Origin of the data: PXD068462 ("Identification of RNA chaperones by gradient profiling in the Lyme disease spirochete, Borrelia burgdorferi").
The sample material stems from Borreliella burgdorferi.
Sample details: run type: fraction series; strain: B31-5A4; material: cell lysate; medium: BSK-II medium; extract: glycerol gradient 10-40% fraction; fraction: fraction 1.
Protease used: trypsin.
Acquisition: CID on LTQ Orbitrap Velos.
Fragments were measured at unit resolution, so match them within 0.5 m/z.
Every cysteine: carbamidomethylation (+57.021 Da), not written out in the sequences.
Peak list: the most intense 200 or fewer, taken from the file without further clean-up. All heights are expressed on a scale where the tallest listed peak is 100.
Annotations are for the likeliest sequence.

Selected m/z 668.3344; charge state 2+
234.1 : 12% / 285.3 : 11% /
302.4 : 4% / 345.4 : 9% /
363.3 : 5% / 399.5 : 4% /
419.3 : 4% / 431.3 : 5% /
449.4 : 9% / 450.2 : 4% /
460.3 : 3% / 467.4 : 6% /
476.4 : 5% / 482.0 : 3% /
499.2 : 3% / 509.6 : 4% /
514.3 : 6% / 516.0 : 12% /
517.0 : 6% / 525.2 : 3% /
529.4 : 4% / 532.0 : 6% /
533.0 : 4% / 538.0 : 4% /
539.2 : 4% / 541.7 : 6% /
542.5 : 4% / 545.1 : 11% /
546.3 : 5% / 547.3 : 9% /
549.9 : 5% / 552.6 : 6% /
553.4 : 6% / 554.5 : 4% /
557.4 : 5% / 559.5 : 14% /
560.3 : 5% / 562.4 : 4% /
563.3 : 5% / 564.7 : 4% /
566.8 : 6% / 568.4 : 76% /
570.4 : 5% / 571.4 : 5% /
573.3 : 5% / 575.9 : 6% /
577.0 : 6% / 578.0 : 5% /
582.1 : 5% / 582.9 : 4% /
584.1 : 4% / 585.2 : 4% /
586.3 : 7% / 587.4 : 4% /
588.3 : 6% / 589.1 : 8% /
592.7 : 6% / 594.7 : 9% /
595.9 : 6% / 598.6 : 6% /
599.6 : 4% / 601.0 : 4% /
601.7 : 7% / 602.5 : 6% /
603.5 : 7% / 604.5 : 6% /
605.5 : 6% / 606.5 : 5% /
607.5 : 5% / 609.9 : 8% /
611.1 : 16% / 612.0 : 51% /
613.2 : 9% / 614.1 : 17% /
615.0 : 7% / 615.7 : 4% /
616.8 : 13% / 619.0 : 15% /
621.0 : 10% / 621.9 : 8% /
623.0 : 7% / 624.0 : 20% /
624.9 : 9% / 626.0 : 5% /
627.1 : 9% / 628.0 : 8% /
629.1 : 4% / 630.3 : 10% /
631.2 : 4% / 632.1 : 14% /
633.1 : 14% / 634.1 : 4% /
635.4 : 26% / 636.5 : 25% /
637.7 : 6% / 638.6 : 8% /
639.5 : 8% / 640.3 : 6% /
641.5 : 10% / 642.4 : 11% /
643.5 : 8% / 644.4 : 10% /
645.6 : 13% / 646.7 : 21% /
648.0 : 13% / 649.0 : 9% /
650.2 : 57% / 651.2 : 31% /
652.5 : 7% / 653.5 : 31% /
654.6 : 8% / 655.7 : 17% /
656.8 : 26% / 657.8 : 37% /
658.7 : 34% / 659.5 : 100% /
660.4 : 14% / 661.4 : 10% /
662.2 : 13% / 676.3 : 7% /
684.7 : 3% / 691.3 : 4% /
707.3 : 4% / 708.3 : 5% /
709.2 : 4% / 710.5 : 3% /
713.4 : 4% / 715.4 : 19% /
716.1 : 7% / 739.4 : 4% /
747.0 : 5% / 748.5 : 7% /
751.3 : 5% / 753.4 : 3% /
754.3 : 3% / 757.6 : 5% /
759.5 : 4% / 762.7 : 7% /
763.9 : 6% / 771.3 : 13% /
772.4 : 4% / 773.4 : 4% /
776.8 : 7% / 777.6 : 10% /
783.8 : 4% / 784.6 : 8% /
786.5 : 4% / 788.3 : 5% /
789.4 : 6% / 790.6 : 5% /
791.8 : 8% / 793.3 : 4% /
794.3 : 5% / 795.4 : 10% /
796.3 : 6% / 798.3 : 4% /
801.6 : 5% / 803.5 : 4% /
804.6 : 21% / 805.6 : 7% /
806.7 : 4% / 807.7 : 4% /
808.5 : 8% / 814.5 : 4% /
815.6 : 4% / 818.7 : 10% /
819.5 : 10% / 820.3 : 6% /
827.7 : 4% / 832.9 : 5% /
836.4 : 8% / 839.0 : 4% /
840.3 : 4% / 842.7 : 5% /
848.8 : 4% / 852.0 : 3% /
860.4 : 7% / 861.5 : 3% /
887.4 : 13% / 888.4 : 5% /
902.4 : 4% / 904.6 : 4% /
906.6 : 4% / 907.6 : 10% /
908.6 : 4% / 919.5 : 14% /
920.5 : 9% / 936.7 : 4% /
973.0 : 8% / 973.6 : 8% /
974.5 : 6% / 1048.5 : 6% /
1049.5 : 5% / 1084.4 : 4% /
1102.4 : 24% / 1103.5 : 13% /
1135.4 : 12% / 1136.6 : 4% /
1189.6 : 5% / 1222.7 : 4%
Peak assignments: {"659.5": "precursor-H2O(2+)", "568.4": "y(10)(2+)", "612.0": "y(11)(2+)", "1102.4": "b(10)", "804.6": "y(7)", "919.5": "y(8)", "1103.5": "b(10) M+1", "1135.4": "y(10)", "234.1": "y(2)", "642.4": "b(6)-H2O", "920.5": "y(8) M+1", "547.3": "y(5)", "973.6": "b(9)", "805.6": "y(7) M+1", "860.4": "b(8)", "974.5": "b(9) M+1", "514.3": "b(5)-H2O", "789.4": "b(7)", "476.4": "y(4)", "1189.6": "b(11)", "363.3": "y(3)", "1136.6": "y(10) M+1", "1222.7": "y(11)", "861.5": "b(8) M+1"}
Rank 1: ISSEDKEAIESK
Confidence: confident
Other possibilities: none
Calculated mass: 1334.6565 Da; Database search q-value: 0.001; Measured neutral mass: 1334.654 Da